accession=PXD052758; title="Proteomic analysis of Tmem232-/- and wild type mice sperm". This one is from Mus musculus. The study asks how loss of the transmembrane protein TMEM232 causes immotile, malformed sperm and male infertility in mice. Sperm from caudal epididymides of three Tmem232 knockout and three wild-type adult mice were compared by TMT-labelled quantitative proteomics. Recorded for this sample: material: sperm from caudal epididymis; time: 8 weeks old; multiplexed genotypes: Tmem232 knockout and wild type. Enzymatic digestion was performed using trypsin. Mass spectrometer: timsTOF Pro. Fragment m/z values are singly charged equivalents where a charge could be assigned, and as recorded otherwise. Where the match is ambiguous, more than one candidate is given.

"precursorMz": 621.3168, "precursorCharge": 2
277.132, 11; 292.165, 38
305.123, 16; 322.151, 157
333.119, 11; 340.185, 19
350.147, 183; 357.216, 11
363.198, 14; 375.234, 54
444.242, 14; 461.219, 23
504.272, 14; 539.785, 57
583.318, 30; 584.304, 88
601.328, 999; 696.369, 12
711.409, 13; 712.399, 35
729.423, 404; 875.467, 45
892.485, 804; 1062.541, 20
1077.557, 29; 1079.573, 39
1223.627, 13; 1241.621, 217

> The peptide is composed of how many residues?
Length: 9 residues.

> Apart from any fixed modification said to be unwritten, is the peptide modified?
The answer is no.

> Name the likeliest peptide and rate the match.
YWYKPEISR (prob. 99%)

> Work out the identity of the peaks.
375.234 y3 +ISR; 504.272 y4 +E; 601.328 y5 +P; 729.423 y6 +K; 892.485 y7 +Y; 539.785 y8 2+ +W; 350.147 b2 +YW; 583.318 y5-H2O; 584.304 y5-NH3; 292.165 y5-H2O 2+; 711.409 y6-H2O; 712.399 y6-NH3; 875.467 y7-NH3; 322.151 a2; 1241.621 prec; 340.185 internal-PEI

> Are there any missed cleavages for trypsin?
Count: 0.

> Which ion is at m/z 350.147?
The ion observed at m/z 350.147 is b2. It represents the first 2 residues (YW), charge 1+.

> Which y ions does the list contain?
y3, y4, y5, y6, y7 and y8.

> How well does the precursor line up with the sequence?
Theory gives m/z 621.3193; the error is then -4.0 ppm.